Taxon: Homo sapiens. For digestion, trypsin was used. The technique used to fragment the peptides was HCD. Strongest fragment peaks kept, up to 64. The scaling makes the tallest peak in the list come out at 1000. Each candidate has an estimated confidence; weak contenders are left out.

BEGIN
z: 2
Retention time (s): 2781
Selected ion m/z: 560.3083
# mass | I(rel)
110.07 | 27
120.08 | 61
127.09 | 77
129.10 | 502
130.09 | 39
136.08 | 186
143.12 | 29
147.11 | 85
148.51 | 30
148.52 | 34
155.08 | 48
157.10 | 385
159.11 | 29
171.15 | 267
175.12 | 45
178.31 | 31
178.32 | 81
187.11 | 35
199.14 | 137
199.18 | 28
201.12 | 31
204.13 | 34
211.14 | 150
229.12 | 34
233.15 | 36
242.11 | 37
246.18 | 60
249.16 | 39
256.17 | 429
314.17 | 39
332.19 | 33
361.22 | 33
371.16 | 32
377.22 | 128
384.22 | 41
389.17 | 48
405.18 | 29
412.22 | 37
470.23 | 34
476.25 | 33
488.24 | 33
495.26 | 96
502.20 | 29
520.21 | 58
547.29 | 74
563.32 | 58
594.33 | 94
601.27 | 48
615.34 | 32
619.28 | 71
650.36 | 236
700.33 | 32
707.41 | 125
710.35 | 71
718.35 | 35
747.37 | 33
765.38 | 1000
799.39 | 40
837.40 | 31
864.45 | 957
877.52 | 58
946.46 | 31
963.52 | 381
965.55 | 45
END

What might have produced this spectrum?
GVVVN[+0.9840]SSVMVK
Conf.: 99%

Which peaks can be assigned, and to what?
a2 at 129.10; y1-NH3 at 130.09; y1 at 147.11; b2 at 157.10; SV-CO internal at 159.11; VV-CO internal at 171.15; SV internal at 187.11; VV internal at 199.14; y2 at 246.18; b3 at 256.17; VVN[+0.9840] internal at 314.17; y3 at 377.22; VN[+0.9840]SS internal at 389.17; SSVM internal at 405.18; y5 at 563.32; y6 at 650.36; y7-H2O at 747.37; y7 at 765.38; y8 at 864.45; y9 at 963.52